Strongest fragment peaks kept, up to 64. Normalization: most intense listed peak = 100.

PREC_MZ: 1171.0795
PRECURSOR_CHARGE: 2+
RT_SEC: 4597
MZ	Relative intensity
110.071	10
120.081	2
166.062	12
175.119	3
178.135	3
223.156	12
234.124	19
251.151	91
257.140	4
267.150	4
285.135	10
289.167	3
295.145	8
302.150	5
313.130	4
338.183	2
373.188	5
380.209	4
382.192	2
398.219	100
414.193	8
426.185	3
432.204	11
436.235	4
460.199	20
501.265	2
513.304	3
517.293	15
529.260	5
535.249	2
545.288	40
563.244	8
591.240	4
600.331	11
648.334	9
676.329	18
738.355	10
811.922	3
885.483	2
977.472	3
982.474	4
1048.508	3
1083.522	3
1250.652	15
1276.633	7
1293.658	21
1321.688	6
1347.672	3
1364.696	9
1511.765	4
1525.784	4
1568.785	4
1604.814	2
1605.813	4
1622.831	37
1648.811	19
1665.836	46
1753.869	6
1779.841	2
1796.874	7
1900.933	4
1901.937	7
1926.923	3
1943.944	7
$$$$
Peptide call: LHFFMPGFAPLTSRGSQQ[+0.9840]YR
How sure: low
Other candidates: LHFFMPGFAPLTSRGSQ[+0.9840]QYR (very low); LHFFMPGFAPLTSR[+0.9840]GSQQYR (very low)
Same sequence; the site is what is uncertain.
Observed mass: 2340.144 Da
Assigned peaks (best match): 110.071 Imm-H; 120.081 Imm-F; 175.119 y1; 223.156 a2; 251.151 b2; 257.140 HF-CO internal; 267.150 FF-CO internal; 285.135 HF internal; 295.145 FF internal; 302.150 PGF internal; 338.183 y2; 373.188 PGFA internal; 380.209 b3-H2O; 398.219 b3; 426.185 FFM internal; 432.204 HFF internal; 517.293 a4; 545.288 b4; 563.244 HFFM internal; 648.334 a5; 676.329 b5; 977.472 b8; 982.474 y8; 1048.508 b9; 1083.522 y9; 1276.633 y11-NH3; 1293.658 y11; 1347.672 y12-NH3; 1364.696 y12; 1511.765 y13; 1568.785 y14; 1648.811 y15-NH3; 1665.836 y15; 1779.841 y16-NH3; 1796.874 y16; 1926.923 y17-NH3; 1943.944 y17

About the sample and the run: The sample material stems from Homo sapiens. Sample conditions: clinical group: histologically normal; time: adult; material: retina; extract: SDS-PAGE gel protein fractionation; method: gel fractionation, LTQ Orbitrap Elite; fraction: 13. The protease used was trypsin. Fragmentation | HCD.